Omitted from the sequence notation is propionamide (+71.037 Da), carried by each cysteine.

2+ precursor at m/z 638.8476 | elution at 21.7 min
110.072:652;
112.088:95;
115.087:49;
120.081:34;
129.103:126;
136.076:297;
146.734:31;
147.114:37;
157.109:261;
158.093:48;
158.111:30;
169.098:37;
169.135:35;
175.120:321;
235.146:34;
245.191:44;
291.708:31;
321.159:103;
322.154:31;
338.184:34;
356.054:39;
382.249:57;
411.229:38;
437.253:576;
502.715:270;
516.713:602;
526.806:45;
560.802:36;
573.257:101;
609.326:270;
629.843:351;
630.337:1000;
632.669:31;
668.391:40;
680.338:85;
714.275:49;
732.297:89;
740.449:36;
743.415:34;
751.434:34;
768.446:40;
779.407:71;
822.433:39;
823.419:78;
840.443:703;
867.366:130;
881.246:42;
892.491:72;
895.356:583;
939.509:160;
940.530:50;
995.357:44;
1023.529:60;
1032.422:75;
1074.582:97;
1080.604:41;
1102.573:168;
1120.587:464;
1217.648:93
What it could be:
  RPMLVAGDVYR [firm]
Molecular formula: C56H93N17O15S; Mass error: +3.8 ppm; Share of listed intensity explained: 56%; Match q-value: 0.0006; Source protein: Signal recognition particle protein (ffh, A0A1M6KU80); Location: 122-132; Neutral mass: 1275.681 Da
Annotated peaks: prec-NH3++ (630.337), b(8) (840.443), y(3) (437.253), y(10) (1120.587), prec-H2O++ (629.843), y(1) (175.120), immonium Y (136.076), y(1)-H2O (157.109), b(10) (1102.573), b(9) (939.509), y(2)-NH3 (321.159), a(10) (1074.582), immonium R-NH3 (112.088), y(6) (680.338), b(8)-NH3 (823.419), y(8) (892.491), y(7) (779.407), y(9) (1023.529), y(1)-NH3 (158.093), b(6) (668.391), b(8)-H2O (822.433), y(2) (338.184), y(1)-H2O isotope (158.111)

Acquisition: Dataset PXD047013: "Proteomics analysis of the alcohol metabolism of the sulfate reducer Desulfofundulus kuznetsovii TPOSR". Taxonomy: Desulfofundulus sp. TPOSR. Sample details: strain: TPOSR (DSM 110707); genome: GCF_011393055.1; material: cells; treatment: lactate (20 mM) as electron donor; time: mid-exponential phase. Protease: trypsin. These are HCD spectra acquired on Orbitrap Exploris 480.